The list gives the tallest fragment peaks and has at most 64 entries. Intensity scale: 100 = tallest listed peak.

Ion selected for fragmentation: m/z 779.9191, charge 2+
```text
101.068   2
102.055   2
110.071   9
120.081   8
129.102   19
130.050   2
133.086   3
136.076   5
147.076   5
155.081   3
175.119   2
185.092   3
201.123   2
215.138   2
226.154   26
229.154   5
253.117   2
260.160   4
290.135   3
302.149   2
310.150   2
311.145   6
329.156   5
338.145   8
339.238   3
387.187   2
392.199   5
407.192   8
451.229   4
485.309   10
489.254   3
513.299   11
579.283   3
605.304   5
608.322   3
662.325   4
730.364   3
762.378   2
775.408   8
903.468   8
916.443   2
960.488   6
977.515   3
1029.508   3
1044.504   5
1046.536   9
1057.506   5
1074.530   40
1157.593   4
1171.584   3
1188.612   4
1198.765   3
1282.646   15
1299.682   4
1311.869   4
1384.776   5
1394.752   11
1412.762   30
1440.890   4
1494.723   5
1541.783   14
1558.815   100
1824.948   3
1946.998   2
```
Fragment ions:
130.050  y_1-NH3+
136.076  imm Y
147.076  y_1+
260.160  y_2+
311.145  b_3-H2O+
329.156  b_3+
339.238  internal-PKL
485.309  y_4+
605.304  b_5+
662.325  b_6+
775.408  b_7+
903.468  b_8+
960.488  b_9+
1046.536  a_10+
1057.506  b_10-NH3+
1074.530  b_10+
1171.584  b_11+
1282.646  b_12-NH3+
1299.682  b_12+
1384.776  a_13+
1394.752  b_13-H2O+
1412.762  b_13+
Putative peptide: RGDYIGLQGNPKLQ
Assignment confidence: 99%
Next best: none
Mods: none; Chemical formula: C68H111N21O21; Calculated monoisotopic mass: 1557.8263 Da; Precursor mass error: -1.7 ppm; Share of listed intensity explained: 39%; Bonds covered: 10 of 13; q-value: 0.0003; From protein: Unconventional myosin-Ia (Myo1a, O88329); Location: 870-883; Protein's organism: Mus musculus; Observed mass: 1557.824 Da; Residues the ladder does not order: R1-D3, Y4-I5

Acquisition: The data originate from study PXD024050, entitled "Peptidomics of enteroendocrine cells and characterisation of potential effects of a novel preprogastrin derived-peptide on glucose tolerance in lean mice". Source species: Mus musculus. Protease treatment was omitted before the peptides were measured. The instrument in this experiment was Q Exactive.